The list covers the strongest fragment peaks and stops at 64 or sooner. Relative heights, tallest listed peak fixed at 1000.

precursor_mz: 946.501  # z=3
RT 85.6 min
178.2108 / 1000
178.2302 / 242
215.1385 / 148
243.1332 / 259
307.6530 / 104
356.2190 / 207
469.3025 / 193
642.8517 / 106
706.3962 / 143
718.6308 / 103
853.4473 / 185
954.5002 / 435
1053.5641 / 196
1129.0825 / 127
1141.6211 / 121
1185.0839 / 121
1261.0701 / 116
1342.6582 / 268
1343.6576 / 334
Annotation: {"706.3962": "y5", "853.4473": "y6 +F", "954.5002": "y7 +T", "1053.5641": "y8 +V", "1342.6582": "y11 +DSS", "1185.0839": "y19^2", "243.1332": "b2 +LE", "356.2190": "b3 +L", "469.3025": "b4 +L", "215.1385": "a2", "1343.6576": "y11 iso1"}
Best candidate: LELLIDK(gg)TENLVDSSVTFK(gg)TTSR [0.35]; else none of these [0.65]

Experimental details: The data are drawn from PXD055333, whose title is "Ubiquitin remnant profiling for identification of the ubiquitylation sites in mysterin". Taxonomy: Homo sapiens. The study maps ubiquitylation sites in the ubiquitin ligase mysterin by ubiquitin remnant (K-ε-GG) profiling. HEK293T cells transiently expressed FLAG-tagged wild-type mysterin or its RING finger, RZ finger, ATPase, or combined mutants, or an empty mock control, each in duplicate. Sample conditions: strain: HEK293T; material: cells; genotype: mysterin RING finger and ATPase mutant (H4014N/K2426A/K2775A) overexpression; extract: K-ε-GG ubiquitin remnant peptide enrichment. Peptides were generated by digestion with trypsin. Instrument: Orbitrap Fusion Lumos, HCD.